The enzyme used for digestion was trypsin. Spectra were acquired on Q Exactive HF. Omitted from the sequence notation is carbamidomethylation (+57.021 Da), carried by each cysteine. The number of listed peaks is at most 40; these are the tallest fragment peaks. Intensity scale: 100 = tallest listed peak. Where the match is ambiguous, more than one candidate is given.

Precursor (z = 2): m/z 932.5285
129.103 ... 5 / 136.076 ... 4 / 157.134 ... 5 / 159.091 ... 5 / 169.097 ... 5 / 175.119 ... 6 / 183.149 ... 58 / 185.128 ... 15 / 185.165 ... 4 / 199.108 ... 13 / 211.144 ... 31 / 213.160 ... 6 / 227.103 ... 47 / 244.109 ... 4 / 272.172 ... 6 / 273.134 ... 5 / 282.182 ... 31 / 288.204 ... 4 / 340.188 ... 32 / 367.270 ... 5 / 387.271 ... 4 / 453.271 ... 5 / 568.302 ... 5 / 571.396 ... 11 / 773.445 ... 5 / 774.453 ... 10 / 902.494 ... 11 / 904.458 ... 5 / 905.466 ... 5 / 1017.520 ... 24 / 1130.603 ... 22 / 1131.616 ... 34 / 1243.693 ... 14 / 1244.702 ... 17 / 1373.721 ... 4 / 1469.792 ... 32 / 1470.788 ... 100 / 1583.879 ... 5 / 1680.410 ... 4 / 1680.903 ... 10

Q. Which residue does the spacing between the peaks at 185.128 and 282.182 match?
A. Gap: 97.054 | Match: proline (P) | Residue mass: 97.053

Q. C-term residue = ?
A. R, arginine.

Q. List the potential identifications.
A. IAPLPEIIDESDLAVLR
How sure: firm, 99%
Not ruled out: nothing close

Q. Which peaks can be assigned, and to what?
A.
ion	m/z
internal LPE	340.188
y13	1469.792
b3	282.182
y9	1017.520
y10	1130.603
y11 13C	1244.702
b2	185.128
y11	1243.693
y8	902.494
y5	571.396
y1	175.119
internal PEIID	568.302
a2	157.134
internal LPEI	453.271
y7	773.445
y2	288.204
y3	387.271

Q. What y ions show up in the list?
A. y1, y2, y3, y5, y7, y8, y9, y10, y11 and y13.